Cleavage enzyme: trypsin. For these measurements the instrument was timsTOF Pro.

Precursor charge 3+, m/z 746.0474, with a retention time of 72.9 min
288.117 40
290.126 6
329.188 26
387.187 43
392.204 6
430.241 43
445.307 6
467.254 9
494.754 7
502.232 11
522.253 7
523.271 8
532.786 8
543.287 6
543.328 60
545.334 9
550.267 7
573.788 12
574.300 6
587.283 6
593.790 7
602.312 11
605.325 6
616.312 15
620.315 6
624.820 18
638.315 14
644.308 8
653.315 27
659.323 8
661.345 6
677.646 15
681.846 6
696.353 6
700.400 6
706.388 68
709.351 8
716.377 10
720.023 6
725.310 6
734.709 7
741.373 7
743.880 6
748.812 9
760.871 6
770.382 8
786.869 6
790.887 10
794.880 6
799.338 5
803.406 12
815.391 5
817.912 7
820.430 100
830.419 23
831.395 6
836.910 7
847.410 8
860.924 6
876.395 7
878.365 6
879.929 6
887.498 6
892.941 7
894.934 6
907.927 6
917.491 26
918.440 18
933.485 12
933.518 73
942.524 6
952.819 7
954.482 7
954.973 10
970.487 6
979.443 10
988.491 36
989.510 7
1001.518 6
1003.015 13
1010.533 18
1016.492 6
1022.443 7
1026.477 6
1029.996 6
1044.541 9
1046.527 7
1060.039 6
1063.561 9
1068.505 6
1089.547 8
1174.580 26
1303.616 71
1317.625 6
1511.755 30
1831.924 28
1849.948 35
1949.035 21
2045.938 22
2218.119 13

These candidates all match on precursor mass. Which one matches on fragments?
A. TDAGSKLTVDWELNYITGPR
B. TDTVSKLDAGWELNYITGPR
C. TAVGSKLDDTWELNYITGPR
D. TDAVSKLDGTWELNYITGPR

TDAVSKLDGTWELNYITGPR, listed as D.

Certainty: 99%
Ion assignments: 329.188: y3, 430.241: y4, 543.328: y5, 706.388: y6, 820.430: y7, 933.518: y8, 467.254: y8²⁺, 624.820: y10²⁺, 817.912: y14²⁺, 1849.948: y16, 1949.035: y17, 1010.533: y18²⁺, 288.117: b3, 387.187: b4, 602.312: b6, 830.419: b8, 988.491: b10, 494.754: b10²⁺, 1174.580: b11, 1303.616: b12, 847.410: b15²⁺, 954.482: b17²⁺, 803.406: y7-NH3, 1044.541: y9-H2O, 523.271: y9-NH3²⁺, 616.312: y10-NH3²⁺, 1831.924: y16-H2O, 1001.518: y18-H2O²⁺, 970.487: b10-H2O, 894.934: b16-H2O²⁺